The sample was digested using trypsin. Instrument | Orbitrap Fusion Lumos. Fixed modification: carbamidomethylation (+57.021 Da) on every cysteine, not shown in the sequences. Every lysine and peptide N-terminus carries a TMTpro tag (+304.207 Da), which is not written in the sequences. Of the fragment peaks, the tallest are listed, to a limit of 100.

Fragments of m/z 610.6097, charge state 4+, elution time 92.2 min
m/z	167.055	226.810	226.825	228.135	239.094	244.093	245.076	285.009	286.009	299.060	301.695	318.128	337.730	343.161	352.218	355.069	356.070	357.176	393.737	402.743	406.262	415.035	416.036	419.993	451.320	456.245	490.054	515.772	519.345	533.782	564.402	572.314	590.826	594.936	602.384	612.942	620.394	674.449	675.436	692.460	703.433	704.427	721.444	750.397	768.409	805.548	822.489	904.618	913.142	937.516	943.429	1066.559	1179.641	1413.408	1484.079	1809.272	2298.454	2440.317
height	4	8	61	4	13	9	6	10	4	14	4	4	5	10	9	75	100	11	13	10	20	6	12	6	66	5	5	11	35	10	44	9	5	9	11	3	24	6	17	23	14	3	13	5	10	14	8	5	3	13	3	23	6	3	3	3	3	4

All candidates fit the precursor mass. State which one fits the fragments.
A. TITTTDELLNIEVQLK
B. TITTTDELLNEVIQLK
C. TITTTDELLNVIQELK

Answer: B (TITTTDELLNEVIQLK).

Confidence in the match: 99%
Ions assigned:
228.135  int(LN)
244.093  int(NE)
245.076  int(DE)
318.128  int(TTD)
343.161  int(NEV)
357.176  int(LNE)
406.262  b1
451.320  y1
456.245  int(LNEV)
519.345  b2
564.402  y2
602.384  b3-H2O
620.394  b3
674.449  y3-H2O
675.436  y3-NH3
692.460  y3
703.433  b4-H2O
721.444  b4
805.548  y4
822.489  b5
904.618  y5
937.516  b6
1066.559  b7
1179.641  b8